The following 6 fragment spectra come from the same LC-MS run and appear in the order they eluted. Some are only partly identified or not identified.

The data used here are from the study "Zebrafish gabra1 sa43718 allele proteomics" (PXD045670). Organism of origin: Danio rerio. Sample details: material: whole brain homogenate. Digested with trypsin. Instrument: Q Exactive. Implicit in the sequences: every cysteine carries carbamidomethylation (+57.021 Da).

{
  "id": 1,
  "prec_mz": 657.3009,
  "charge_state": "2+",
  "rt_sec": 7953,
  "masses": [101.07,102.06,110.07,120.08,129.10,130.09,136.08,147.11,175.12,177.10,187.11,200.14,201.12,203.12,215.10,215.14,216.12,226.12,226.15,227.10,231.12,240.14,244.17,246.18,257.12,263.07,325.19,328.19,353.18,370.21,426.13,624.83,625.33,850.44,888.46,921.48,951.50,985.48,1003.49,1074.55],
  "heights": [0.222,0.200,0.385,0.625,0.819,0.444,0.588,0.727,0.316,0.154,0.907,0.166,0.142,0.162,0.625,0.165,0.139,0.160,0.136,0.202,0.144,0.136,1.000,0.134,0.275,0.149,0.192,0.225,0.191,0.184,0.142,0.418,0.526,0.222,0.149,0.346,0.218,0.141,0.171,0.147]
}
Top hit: M[Oxidation]DYTEISVDPK
Confidence: probable, 90%
Ion assignments:
E immonium: 102.06
y1-H2O: 129.10
y1-NH3: 130.09
Y immonium: 136.08
y1: 147.11
y2-H2O: 226.15
y2: 244.17
b2: 263.07
b3: 426.13
y8: 888.46

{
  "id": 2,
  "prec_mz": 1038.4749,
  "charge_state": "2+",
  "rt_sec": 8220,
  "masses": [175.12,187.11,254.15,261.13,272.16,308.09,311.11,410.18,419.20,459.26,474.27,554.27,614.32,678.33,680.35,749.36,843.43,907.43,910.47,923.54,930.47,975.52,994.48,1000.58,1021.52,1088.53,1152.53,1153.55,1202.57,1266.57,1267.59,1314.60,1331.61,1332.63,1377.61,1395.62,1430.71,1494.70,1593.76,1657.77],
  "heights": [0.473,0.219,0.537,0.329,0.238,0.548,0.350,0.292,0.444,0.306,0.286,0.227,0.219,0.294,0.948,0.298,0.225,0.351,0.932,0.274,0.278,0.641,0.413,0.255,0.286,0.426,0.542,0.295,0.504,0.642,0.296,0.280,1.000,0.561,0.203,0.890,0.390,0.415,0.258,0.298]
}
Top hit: ASIM[Oxidation]YVENGTSGTAGM[Oxidation]ALDR
Confidence: confident, 99%
Ion assignments:
y1: 175.12
b3-H2O: 254.15
b3: 272.16
M[Oxidation]YV internal: 410.18
b4: 419.20
y4: 474.27
y6-CH4SO: 614.32
y6: 678.33
y7: 749.36
y9-CH4SO: 843.43
y9: 907.43
y12-CH4SO: 1088.53
y12: 1152.53
y13-CH4SO: 1202.57
y13: 1266.57
y14-H2O: 1377.61
y14: 1395.62
y15: 1494.70
y16-CH4SO: 1593.76
y16: 1657.77

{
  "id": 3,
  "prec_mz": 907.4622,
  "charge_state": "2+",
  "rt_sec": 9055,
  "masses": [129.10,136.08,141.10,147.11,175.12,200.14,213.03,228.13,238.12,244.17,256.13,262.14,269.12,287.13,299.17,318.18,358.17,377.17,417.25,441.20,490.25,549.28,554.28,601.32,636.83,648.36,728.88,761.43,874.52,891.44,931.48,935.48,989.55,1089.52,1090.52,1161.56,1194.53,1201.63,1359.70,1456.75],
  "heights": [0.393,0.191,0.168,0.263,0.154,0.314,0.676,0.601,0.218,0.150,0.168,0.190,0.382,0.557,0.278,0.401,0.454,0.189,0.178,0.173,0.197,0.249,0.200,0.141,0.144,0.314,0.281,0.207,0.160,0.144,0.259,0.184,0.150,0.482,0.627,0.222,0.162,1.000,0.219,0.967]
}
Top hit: ASQAPSAPDDLIVTDVSK
Confidence: confident, 99%
Ion assignments:
y1-H2O: 129.10
y1: 147.11
APS-H2O internal: 238.12
APS internal: 256.13
b3-H2O: 269.12
b3: 287.13
b4: 358.17
PDDL internal: 441.20
y5: 549.28
PDDLI internal: 554.28
y11++: 601.32
y12++: 636.83
y6: 648.36
y14++: 728.88
y7: 761.43
y8: 874.52
y9: 989.55
y11: 1201.63
y13: 1359.70
y14: 1456.75

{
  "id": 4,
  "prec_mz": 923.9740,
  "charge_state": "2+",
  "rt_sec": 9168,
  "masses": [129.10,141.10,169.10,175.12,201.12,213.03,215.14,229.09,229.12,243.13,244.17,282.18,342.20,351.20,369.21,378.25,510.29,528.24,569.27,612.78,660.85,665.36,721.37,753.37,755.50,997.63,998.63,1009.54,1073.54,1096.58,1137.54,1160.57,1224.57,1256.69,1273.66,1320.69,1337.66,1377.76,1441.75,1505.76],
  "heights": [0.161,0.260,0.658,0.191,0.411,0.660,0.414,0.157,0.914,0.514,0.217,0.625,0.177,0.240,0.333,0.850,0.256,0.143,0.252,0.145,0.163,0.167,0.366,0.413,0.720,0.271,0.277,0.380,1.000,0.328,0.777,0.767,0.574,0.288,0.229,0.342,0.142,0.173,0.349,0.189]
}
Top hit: VELPALSPTM[Oxidation]QM[Oxidation]GTIAR
Confidence: probable, 90%
Ion assignments:
y1: 175.12
a2: 201.12
b2: 229.12
LPA internal: 282.18
b3: 342.20
PALS internal: 369.21
b5: 510.29
y10++: 569.27
y11++: 612.78
y14-CH4SO++: 721.37
y14++: 753.37
y10-CH4SO: 1073.54
y10: 1137.54
y11-CH4SO: 1160.57
y11: 1224.57
y12-CH4SO: 1273.66
y12: 1337.66
y14-CH4SO: 1441.75
y14: 1505.76

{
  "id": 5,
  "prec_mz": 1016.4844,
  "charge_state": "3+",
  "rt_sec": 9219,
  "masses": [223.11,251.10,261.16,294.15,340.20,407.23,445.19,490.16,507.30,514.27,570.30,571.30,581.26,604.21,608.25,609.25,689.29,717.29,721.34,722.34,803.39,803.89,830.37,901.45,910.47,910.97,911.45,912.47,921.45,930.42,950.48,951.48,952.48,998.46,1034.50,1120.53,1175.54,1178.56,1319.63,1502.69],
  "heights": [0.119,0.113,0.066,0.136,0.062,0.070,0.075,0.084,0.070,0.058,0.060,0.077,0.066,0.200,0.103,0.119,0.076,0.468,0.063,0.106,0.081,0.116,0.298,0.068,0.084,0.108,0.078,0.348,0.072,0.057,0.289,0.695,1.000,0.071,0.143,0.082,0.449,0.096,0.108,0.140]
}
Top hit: SYVTEIDATPEPNKPSQYDPHLGFGER
Confidence: possible, 60%
Alternative assignments: other (possible, 40%)
Ion assignments:
a2: 223.11
b2: 251.10
y8: 912.47
y16++: 921.45
y18++: 1034.50
y20++: 1120.53
y13: 1502.69

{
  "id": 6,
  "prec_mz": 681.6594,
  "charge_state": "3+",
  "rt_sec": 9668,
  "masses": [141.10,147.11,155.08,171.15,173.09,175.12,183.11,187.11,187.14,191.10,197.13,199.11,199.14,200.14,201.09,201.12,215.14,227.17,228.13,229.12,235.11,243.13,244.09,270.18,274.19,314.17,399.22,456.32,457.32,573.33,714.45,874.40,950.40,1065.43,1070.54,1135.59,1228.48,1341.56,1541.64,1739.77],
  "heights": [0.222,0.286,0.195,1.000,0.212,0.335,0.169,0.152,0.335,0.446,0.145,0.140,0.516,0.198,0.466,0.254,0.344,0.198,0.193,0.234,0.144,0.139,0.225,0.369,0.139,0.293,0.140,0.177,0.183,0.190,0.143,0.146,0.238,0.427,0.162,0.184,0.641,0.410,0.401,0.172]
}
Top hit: VVAELYDQDRFNSSDLTA
Confidence: probable, 90%
Ion assignments:
a2: 171.15
y2-H2O: 173.09
y2: 191.10
b2: 199.14
b3: 270.18
AEL internal: 314.17
b4: 399.22
b15: 1739.77